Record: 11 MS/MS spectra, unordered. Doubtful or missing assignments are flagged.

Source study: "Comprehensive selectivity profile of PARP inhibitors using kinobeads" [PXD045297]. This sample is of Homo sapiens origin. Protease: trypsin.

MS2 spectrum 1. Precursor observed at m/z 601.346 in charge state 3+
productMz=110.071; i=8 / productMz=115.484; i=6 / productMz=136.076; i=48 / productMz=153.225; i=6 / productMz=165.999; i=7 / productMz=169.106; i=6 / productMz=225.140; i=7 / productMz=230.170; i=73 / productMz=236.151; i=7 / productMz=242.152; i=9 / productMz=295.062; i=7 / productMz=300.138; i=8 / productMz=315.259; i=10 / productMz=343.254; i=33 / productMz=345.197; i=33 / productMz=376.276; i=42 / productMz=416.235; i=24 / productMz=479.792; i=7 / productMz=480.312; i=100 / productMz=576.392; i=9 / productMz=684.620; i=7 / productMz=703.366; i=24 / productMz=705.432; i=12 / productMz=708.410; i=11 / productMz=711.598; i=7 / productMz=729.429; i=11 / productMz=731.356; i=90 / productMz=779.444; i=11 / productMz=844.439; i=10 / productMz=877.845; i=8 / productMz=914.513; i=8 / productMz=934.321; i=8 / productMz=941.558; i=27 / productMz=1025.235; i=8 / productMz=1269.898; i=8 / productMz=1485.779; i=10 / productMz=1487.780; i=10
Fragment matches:
y1	376.276
y3	576.392
y4	705.432
b1	345.197
b2	416.235
b4	731.356
b5	844.439
y6-NH3	941.558
a4	703.366
intact tag	230.170
Likeliest peptide: (tmt)-DAWEIPRESLK(tmt) (about even) or (tmt)-DAWEIPRESIK(tmt) (about even)
The sequence fits with Ile and with Leu.

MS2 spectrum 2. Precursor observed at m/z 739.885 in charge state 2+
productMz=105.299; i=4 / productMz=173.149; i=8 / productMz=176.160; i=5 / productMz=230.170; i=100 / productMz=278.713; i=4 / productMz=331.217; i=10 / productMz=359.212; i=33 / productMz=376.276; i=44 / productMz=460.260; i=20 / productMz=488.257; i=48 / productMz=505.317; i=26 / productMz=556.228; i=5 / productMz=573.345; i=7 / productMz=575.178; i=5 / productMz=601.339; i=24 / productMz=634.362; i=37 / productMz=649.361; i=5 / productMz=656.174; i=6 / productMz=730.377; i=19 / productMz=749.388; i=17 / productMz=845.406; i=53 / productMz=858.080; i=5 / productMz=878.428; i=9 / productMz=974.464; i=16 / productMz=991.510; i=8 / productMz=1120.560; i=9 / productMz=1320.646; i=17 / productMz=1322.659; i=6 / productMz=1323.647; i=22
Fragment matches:
y1	376.276
y2	505.317
y3	634.362
y4	749.388
y5	878.428
y6	991.510
y7	1120.560
b1	359.212
b2	488.257
b3	601.339
b4	730.377
b5	845.406
b6	974.464
a1	331.217
a2	460.260
a3	573.345
intact tag	230.170
Likeliest peptide: (tmt)-EEIEDEEK(tmt) (almost certain)

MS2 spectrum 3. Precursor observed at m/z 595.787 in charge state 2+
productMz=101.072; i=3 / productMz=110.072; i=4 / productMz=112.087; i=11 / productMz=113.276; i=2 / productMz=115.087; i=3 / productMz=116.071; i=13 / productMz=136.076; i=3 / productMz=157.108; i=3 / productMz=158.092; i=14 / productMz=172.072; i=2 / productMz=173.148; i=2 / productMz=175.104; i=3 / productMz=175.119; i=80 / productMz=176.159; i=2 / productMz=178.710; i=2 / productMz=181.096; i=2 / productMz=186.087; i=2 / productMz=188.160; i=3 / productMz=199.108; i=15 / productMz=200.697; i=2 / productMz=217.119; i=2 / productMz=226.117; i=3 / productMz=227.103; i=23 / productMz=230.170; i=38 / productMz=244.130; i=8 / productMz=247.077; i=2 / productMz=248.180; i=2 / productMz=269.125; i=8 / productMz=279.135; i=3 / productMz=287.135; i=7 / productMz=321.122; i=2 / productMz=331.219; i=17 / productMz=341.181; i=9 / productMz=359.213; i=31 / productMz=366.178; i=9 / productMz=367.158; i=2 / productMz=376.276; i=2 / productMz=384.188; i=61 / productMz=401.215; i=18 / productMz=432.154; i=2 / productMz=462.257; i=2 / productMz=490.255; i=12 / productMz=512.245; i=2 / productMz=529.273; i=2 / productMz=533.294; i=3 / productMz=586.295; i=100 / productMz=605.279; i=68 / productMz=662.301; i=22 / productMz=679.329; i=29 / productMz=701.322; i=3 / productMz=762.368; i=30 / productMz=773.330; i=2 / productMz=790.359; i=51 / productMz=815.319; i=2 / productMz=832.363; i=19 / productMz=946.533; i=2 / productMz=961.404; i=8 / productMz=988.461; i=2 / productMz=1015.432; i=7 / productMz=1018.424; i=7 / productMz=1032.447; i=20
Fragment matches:
y1	175.119
y3	401.215
y4	529.273
y5	586.295
y6	701.322
y7	832.363
b1	359.213
b2	490.255
b3	605.279
b4	662.301
b5	790.359
y1-H2O	157.108
y1-NH3	158.092
y2-NH3	287.135
y3-NH3	384.188
y4-NH3	512.245
b5-NH3	773.330
a1	331.219
a2	462.257
a5	762.368
internal-GQ	186.087
internal-PE-CO	199.108
internal-QP	226.117
internal-PE	227.103
internal-MD	247.077
internal-MDGQ	432.154
imm(Q)	101.072
imm(R-NH3)	112.087
intact tag	230.170
Likeliest peptide: (tmt)-EMDGQPER (almost certain)

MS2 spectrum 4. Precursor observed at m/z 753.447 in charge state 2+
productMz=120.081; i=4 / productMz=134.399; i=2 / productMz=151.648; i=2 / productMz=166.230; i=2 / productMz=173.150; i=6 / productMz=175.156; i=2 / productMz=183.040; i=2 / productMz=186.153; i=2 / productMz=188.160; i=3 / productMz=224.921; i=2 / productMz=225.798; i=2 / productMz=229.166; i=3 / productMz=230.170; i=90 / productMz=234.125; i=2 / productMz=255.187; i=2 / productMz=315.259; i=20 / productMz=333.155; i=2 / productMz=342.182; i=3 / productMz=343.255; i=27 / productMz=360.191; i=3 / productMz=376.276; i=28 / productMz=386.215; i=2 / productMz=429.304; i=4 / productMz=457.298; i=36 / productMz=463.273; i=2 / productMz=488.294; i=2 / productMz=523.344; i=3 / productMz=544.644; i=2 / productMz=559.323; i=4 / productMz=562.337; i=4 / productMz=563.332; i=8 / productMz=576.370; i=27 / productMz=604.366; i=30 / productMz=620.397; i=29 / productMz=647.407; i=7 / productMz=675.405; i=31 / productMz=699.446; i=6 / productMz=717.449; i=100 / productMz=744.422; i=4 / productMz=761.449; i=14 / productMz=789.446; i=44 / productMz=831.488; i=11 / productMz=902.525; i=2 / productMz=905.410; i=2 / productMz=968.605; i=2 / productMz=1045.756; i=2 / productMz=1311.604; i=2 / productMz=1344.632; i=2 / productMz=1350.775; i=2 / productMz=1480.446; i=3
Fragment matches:
y1	376.276
y2	523.344
y3	620.397
y4	717.449
y5	831.488
y6	902.525
b1	343.255
b2	457.298
b3	604.366
b4	675.405
b5	789.446
a1	315.259
a2	429.304
a3	576.370
a4	647.407
a5	761.449
internal-NFA	333.155
internal-PPF	342.182
imm(F)	120.081
intact tag	230.170
Likeliest peptide: (tmt)-LNFANPPFK(tmt) (almost certain)

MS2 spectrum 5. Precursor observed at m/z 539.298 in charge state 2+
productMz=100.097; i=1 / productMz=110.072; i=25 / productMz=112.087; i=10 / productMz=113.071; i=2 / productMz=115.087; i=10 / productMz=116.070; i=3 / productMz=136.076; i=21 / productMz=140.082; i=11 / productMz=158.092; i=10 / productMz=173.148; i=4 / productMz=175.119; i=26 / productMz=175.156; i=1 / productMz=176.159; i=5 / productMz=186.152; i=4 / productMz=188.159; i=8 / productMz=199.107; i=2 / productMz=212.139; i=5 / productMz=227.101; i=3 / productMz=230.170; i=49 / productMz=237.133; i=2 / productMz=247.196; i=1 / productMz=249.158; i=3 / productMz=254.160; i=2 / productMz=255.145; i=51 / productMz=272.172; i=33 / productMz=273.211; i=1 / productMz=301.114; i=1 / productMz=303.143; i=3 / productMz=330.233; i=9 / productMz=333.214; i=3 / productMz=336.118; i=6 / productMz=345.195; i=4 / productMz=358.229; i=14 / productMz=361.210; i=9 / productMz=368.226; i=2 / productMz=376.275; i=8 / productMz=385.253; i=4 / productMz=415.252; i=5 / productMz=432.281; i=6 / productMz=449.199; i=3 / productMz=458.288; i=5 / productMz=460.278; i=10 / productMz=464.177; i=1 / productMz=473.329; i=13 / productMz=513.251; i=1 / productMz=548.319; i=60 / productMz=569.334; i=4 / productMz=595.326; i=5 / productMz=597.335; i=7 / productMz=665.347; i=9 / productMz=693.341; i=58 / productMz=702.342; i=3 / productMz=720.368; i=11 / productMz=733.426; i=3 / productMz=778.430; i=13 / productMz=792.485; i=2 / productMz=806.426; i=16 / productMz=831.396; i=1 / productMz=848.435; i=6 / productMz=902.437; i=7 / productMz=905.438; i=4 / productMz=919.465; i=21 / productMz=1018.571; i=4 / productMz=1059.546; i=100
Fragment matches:
y1	175.119
y2	272.172
y3	385.253
y4	548.319
y6	720.368
b1	358.229
b2	415.252
b4	693.341
b5	806.426
y1-NH3	158.092
y2-H2O	254.160
y2-NH3	255.145
y3-NH3	368.226
b3-NH3	513.251
a1	330.233
a4	665.347
a5	778.430
internal-GDY	336.118
imm(R-NH3)	112.087
imm(Y)	136.076
intact tag	230.170
Likeliest peptide: (tmt)-QGDYIPR (almost certain)

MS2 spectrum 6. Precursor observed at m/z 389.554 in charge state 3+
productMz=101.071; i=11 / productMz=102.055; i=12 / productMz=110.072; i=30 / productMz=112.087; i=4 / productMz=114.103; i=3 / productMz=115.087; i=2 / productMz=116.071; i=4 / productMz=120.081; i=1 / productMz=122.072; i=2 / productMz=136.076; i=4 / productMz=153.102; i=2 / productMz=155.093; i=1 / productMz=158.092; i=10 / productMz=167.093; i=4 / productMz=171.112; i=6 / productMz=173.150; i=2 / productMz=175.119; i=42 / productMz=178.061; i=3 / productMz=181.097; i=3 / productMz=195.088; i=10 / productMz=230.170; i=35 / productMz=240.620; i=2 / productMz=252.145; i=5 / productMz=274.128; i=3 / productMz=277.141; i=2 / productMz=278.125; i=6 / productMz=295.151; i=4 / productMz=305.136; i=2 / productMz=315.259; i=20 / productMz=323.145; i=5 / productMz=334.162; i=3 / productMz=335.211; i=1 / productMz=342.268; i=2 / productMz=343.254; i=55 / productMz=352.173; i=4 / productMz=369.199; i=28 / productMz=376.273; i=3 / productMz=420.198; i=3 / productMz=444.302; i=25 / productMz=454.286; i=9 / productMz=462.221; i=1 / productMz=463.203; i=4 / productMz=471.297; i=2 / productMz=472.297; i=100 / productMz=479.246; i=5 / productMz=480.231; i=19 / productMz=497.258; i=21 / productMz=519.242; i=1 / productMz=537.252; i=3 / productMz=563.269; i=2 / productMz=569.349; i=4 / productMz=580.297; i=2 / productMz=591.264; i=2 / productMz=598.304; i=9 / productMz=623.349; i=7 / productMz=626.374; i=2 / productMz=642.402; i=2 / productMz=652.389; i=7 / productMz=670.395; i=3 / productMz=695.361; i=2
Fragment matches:
y1	175.119
y3	369.199
y4	497.258
y5	598.304
y6	695.361
b1	343.254
b2	472.297
b3	569.349
b4	670.395
y1-NH3	158.092
y2-NH3	295.151
y3-NH3	352.173
y4-H2O	479.246
y4-NH3	480.231
y4-NH3^2+	240.620
y5-H2O	580.297
b2-H2O	454.286
b4-H2O	652.389
a1	315.259
a2	444.302
a4	642.402
internal-GH-CO	167.093
internal-GH	195.088
internal-QGH	323.145
imm(Q)	101.071
imm(E)	102.055
imm(H)	110.072
imm(R-NH3)	112.087
intact tag	230.170
Likeliest peptide: (tmt)-LEPTQGHR (almost certain)

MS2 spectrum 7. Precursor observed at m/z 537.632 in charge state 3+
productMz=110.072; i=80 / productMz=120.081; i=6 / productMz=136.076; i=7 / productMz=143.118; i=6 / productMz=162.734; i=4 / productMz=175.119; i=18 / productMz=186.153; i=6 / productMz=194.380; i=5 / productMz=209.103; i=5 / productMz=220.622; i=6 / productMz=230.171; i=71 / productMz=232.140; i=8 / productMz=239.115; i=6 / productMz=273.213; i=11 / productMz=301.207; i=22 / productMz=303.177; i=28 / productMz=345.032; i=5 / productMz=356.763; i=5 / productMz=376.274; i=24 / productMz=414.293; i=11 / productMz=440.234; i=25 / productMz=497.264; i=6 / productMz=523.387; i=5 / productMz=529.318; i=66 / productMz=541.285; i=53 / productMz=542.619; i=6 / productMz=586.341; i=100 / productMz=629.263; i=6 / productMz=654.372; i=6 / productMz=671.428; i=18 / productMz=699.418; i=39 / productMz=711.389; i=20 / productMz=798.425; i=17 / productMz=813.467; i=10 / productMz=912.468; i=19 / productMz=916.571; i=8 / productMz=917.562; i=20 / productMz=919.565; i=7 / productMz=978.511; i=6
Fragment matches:
y1	175.119
y2	232.140
y3	303.177
y4	440.234
y4^2+	220.622
y5	541.285
y6	654.372
y7	711.389
y8	798.425
y9	912.468
b1	301.207
b2	414.293
b3	529.318
b4	586.341
b5	699.418
b6	813.467
a1	273.213
a5	671.428
internal-HA	209.103
internal-TH	239.115
imm(H)	110.072
intact tag	230.171
Likeliest peptide: (tmt)-ALDGINSGITHAGR (almost certain)

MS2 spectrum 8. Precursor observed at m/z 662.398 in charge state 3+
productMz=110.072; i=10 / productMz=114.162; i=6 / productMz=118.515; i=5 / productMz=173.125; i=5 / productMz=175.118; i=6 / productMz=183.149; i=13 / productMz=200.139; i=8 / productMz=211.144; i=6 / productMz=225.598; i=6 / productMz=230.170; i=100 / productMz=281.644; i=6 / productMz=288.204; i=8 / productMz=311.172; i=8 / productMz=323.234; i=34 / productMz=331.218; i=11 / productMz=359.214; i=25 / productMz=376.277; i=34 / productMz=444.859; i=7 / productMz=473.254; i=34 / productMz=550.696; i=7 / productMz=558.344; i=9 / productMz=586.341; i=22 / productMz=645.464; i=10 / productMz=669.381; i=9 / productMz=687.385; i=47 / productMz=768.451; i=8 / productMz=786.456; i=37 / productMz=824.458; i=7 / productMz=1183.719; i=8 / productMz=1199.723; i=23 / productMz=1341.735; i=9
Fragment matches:
y1	376.277
y3	645.464
y3^2+	323.234
y8	1199.723
b1	359.214
b2	473.254
b3	586.341
b4	687.385
b5	786.456
b4-H2O	669.381
b5-H2O	768.451
a1	331.218
a3	558.344
internal-PL-CO	183.149
internal-PL	211.144
intact tag	230.170
Likeliest peptide: (tmt)-ENITVPLQTDLRK(tmt) (almost certain)

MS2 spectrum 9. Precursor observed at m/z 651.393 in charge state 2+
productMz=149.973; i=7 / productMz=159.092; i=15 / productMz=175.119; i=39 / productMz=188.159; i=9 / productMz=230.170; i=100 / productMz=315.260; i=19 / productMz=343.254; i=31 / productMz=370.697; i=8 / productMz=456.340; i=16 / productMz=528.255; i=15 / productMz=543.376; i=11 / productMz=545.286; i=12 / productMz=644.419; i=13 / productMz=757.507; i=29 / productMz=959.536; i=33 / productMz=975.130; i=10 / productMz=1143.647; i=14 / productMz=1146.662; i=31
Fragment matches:
y1	175.119
y4	545.286
y8	959.536
b1	343.254
b2	456.340
b3	543.376
b4	644.419
b5	757.507
y4-NH3	528.255
a1	315.260
imm(W)	159.092
intact tag	230.170
Likeliest peptide: (tmt)-IISTLPSWR (almost certain)

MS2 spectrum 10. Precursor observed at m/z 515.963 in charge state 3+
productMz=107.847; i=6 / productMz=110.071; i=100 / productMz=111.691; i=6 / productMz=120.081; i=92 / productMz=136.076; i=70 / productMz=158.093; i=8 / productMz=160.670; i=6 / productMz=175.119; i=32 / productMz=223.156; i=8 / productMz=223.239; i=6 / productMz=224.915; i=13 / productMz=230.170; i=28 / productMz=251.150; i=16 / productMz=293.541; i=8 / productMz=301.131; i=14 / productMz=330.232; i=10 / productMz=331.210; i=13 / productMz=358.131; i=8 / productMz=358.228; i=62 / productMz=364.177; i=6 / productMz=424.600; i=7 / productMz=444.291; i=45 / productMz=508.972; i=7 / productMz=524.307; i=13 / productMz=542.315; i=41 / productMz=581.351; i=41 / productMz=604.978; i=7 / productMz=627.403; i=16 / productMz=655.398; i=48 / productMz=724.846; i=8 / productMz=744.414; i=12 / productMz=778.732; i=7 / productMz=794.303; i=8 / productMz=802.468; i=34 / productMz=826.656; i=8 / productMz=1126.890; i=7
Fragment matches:
y1	175.119
y3	331.210
y4	444.291
y5	581.351
y6	744.414
b1	358.228
b3	542.315
b4	655.398
b5	802.468
y1-NH3	158.093
b3-H2O	524.307
a1	330.232
a4	627.403
internal-HL-CO	223.156
internal-HL	251.150
internal-YH	301.131
imm(H)	110.071
imm(F)	120.081
imm(Y)	136.076
intact tag	230.170
Likeliest peptide: (tmt)-QPSLFYHLGVR (almost certain)

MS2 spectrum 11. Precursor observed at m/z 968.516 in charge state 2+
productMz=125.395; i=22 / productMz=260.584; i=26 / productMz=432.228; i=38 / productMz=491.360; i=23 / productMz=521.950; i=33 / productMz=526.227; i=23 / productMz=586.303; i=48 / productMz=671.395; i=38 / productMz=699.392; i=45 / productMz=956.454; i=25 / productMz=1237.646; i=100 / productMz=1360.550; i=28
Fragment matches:
y11	1237.646
b2	432.228
b4	586.303
b5	699.392
a5	671.395
Likeliest peptide: (tmt)-DSPGIPPSANAHQLFR (about even)